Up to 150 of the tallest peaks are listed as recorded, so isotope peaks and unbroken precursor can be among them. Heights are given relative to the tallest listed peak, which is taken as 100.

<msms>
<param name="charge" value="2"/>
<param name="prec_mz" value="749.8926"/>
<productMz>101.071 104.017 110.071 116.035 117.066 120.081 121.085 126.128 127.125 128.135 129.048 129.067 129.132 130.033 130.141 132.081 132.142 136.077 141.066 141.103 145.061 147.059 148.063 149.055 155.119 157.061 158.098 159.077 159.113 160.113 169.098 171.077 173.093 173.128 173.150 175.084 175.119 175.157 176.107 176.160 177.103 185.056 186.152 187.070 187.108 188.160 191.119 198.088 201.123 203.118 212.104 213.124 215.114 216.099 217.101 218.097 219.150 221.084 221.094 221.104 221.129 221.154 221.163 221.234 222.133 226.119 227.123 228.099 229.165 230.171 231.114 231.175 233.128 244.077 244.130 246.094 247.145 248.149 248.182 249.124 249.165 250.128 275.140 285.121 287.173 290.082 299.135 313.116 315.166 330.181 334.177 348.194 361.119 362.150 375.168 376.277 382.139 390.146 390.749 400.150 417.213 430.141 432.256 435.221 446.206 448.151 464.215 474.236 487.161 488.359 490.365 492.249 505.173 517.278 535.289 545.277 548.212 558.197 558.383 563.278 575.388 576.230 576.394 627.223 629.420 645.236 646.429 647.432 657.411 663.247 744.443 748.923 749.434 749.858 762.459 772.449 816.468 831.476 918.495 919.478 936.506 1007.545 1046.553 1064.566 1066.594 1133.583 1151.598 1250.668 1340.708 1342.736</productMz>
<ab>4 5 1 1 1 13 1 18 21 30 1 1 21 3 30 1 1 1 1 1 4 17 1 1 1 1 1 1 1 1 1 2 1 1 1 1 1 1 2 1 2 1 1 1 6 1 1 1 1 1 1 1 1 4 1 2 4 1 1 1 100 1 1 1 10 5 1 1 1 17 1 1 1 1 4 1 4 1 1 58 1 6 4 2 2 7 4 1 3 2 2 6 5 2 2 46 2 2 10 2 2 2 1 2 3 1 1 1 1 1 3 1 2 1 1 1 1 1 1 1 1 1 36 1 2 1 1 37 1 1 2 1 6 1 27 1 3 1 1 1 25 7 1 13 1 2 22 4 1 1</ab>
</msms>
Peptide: TFVSGAC(+71.04)DASIK(+229.16) (99%)
Chemical formula: C62[13C]4H108N15[15N]O21S; Share of listed intensity explained: 83%; Bonds covered: 9 of 11; Taxon: Mus musculus; Residues the ladder does not order: T1-F2, S10-I11
Marked peaks:
- y1, 376.277
- y3, 576.394
- y4, 647.432
- y5, 762.459
- y6, 936.506
- y7, 1007.545
- y8, 1064.566
- y9, 1151.598
- y10, 1250.668
- b2, 249.124
- b3, 348.194
- b4, 435.221
- b5, 492.249
- y3-H2O, 558.383
- y4-H2O, 629.420
- y5-H2O, 744.443
- y6-H2O, 918.495
- y6-NH3, 919.478
- y8-H2O, 1046.553
- y9-H2O, 1133.583
- b2-H2O, 231.114
- b3-H2O, 330.181
- b4-H2O, 417.213
- b5-H2O, 474.236
- b6-H2O, 545.277
- a2, 221.129
- GA-CO internal, 101.071
- SG-CO internal, 117.066
- GA internal, 129.067
- AS-H2O internal, 141.066
- SG internal, 145.061
- AS internal, 159.077
- VS-CO internal, 159.113
- VS-H2O internal, 169.098
- SI-CO internal, 173.128
- DA internal, 187.070
- VS internal, 187.108
- SGA-H2O internal, 198.088
- SI internal, 201.123
- SGA internal, 216.099
- AC(+71.04)-CO internal, 218.097
- FV-CO internal, 219.150
- VSG-H2O internal, 226.119
- VSG internal, 244.130
- AC(+71.04) internal, 246.094
- FV internal, 247.145
- C(+71.04)D internal, 290.082
- VSGA internal, 315.166
- FVS internal, 334.177
- AC(+71.04)D internal, 361.119
- SGAC(+71.04) internal, 390.146
- C(+71.04)DAS internal, 448.151
- immonium F, 120.081
- intact tag, 230.171
- reporter ion, 126.128
- reporter ion, 127.125
- reporter ion, 128.135
- reporter ion, 129.132
- reporter ion, 130.141
- immonium F isotope, 121.085
- SGA internal isotope, 217.101
- VSG-H2O internal isotope, 227.123
- intact tag isotope, 231.175
- FV internal isotope, 248.149
- b2 isotope, 250.128

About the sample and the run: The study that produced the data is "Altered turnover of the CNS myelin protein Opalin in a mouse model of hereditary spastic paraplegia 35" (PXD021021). Sample species: Mus musculus. The study asks how loss of fatty acid 2-hydroxylase (FA2H), the cause of spastic paraplegia 35, changes the protein make-up of central nervous system myelin. Brain myelin from wild-type and FA2H knockout mice aged 6, 13 and 17 months was compared by TMT-labelled quantitative proteomics. Experimental condition: material: brain myelin; mixed conditions: wild type and FA2H knockout at 6, 13 and 17 months. Protease: trypsin. Data were collected on LTQ Orbitrap Velos. The software merged each recognised isotope cluster into one peak at charge 1.